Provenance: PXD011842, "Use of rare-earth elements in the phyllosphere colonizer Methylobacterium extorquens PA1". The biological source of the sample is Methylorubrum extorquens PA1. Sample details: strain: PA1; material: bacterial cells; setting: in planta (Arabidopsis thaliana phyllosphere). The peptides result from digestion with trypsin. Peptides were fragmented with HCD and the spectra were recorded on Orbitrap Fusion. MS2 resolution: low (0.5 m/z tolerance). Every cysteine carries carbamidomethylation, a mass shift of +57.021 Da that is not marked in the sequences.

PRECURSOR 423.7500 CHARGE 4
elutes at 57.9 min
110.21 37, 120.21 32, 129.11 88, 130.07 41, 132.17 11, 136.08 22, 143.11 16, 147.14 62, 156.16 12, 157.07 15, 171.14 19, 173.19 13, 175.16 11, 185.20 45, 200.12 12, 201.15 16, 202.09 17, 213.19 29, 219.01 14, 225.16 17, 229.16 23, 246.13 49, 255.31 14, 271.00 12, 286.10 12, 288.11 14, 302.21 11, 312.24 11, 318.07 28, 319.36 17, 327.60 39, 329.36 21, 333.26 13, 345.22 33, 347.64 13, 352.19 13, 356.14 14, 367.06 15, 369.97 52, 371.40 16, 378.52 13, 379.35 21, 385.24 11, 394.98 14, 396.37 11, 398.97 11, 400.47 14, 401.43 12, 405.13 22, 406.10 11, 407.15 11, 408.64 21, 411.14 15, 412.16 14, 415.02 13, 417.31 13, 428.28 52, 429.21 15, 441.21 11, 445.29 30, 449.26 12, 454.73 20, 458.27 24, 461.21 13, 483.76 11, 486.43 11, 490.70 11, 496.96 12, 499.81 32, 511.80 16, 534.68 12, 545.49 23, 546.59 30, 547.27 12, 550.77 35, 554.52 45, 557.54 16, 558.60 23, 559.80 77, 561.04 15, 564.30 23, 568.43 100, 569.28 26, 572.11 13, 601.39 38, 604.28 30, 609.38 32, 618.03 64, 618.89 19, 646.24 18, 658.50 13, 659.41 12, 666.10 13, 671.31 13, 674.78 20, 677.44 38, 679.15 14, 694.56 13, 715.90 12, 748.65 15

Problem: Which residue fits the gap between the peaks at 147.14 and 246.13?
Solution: gap=98.99; residue=valine (V); residue mass=99.07

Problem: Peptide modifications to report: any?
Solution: Yes, this peptide carries carbamylation on the N-terminus.

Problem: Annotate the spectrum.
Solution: y1+ 147.14, y2+ 246.13, y3+ 345.22, y4+ 458.27, y5+ 557.54, y6+ 694.56, b1+ 200.12, b3+ 428.28, b5+ 671.31, b8++ 499.81, b9++ 568.43, b10++ 618.03, y1-H2O+ 129.11, imm(H) 110.21, b3+ iso1 429.21

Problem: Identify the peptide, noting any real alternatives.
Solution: (carb)-RLDKDLVDHVIVVK
Conf.: 0.85
Not ruled out: none of these (0.15)